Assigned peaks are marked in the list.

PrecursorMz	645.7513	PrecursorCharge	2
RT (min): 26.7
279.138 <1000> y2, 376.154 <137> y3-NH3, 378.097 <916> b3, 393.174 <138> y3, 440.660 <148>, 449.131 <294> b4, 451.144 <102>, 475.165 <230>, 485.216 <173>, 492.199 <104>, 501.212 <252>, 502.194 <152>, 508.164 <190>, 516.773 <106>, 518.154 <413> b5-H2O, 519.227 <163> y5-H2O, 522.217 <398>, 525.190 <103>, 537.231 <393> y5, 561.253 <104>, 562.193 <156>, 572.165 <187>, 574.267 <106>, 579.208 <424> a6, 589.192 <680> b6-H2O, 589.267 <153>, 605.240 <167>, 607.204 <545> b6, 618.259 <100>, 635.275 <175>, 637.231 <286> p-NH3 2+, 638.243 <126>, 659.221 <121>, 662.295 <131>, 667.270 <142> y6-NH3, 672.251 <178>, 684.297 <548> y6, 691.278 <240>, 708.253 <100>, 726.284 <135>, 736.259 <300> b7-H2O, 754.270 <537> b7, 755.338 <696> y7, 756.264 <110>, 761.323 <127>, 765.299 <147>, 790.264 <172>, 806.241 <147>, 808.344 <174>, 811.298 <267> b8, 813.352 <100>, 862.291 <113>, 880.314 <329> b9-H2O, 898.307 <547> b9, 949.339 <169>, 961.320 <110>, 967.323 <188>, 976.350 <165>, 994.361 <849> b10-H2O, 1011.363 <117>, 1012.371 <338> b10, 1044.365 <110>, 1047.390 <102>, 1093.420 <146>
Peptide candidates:
#1 DDM(ox)ASAFGSNPY [almost certain]
Calculated monoisotopic mass: 1289.4870 Da; Precursor mass error: +0.8 ppm; Matched intensity: 61%; Bond coverage: 8 of 11; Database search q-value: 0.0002; Measured neutral mass: 1289.488 Da; Order not shown by the fragments: D1-M3, P11-Y12

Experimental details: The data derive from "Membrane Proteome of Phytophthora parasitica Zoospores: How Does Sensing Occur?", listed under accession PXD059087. Material from Phytophthora nicotianae was analysed. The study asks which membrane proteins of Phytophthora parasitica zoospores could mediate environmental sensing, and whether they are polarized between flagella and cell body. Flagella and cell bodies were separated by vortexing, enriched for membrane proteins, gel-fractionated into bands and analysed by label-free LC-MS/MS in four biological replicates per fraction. The protease here was trypsin. Run on timsTOF Pro.